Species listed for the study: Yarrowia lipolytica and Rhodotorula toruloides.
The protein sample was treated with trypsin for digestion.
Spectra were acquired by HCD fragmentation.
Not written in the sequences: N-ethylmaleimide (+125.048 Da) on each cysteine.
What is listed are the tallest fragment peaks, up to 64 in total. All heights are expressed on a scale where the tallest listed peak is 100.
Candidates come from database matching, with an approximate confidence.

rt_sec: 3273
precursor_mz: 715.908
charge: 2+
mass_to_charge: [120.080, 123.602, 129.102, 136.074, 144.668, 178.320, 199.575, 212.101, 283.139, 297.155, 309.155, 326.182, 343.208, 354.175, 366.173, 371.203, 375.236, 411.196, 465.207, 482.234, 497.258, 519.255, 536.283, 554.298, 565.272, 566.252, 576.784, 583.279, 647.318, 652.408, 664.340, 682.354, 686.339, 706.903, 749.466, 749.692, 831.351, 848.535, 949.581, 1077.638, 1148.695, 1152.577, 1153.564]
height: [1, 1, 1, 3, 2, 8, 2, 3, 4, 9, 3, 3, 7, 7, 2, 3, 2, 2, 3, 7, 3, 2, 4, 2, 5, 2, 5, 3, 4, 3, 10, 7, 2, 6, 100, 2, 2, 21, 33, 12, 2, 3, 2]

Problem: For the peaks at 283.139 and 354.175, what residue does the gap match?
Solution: The gap is 71.036, which matches alanine (A), residue mass 71.037.

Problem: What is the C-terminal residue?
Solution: It is arginine (R).

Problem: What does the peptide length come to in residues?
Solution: Number of residues: 15.

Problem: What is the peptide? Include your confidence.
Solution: AGGPAQTVPPLVAPR (confidence 99%)

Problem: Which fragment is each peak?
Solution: 212.101 -> internal GGP, 283.139 -> b4, 297.155 -> internal PAQ, 326.182 -> y3-NH3, 343.208 -> y3, 354.175 -> b5, 375.236 -> y7++, 465.207 -> b6-NH3, 482.234 -> b6, 565.272 -> b7-H2O, 566.252 -> b7-NH3, 583.279 -> b7, 652.408 -> y6, 664.340 -> b8-H2O, 682.354 -> b8, 706.903 -> prec-H2O++, 749.466 -> y7, 848.535 -> y8, 949.581 -> y9, 1077.638 -> y10

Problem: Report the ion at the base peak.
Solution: Peak m/z 749.466 -> y7: the last 7 residues (PPLVAPR), charge 1+.